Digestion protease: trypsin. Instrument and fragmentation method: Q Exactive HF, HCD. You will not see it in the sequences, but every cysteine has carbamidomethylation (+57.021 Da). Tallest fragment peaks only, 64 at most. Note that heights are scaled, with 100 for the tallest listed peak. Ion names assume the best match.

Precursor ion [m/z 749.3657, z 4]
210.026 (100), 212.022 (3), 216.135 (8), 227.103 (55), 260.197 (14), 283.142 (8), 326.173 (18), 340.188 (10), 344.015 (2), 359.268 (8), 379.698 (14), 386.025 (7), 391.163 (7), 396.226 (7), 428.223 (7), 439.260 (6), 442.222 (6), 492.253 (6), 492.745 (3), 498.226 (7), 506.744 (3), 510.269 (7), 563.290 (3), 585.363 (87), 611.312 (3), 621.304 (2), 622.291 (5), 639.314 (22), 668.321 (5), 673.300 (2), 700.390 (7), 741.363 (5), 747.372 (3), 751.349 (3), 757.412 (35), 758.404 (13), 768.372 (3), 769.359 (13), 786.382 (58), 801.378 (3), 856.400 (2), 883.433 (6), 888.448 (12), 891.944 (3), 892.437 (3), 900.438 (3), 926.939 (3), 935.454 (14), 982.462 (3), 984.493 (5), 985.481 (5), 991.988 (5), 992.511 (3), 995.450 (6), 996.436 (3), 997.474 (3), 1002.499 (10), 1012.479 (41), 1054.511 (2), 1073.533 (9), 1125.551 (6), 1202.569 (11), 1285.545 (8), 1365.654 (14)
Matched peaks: {"260.197": "y2 +LK", "359.268": "y3 +V", "585.363": "y5 +PE", "700.390": "y6 +D", "757.412": "y7 +G", "888.448": "y8 +M", "1002.499": "y9 +N", "1073.533": "y10 +A", "1202.569": "y11 +E", "1365.654": "y12 +Y", "747.372": "y13^2 +K", "891.944": "y16^2 +TTS", "935.454": "y17^2 +S", "991.988": "y18^2 +I", "396.226": "b4", "510.269": "b5 +N", "639.314": "b6 +E", "786.382": "b7 +F", "883.433": "b8 +P", "442.222": "b8^2", "1012.479": "b9 +E", "506.744": "b9^2", "1125.551": "b10 +I", "563.290": "b10^2", "984.493": "y9-H2O", "985.481": "y9-NH3", "492.745": "y9-H2O^2", "926.939": "y17-NH3^2", "492.253": "b5-H2O", "621.304": "b6-H2O", "622.291": "b6-NH3", "768.372": "b7-H2O", "769.359": "b7-NH3", "995.450": "b9-NH3", "498.226": "b9-NH3^2", "216.135": "int. SK", "227.103": "int. PE", "283.142": "int. D[Dehydrated]GK", "326.173": "int. PEV", "340.188": "int. PEI", "391.163": "int. NEF", "439.260": "int. PEVL"}
Suggested sequence: LD[Dehydrated]GKNEFPEISTTSKYEANMGDPEVLK 80%
Observed mass: 2993.434 Da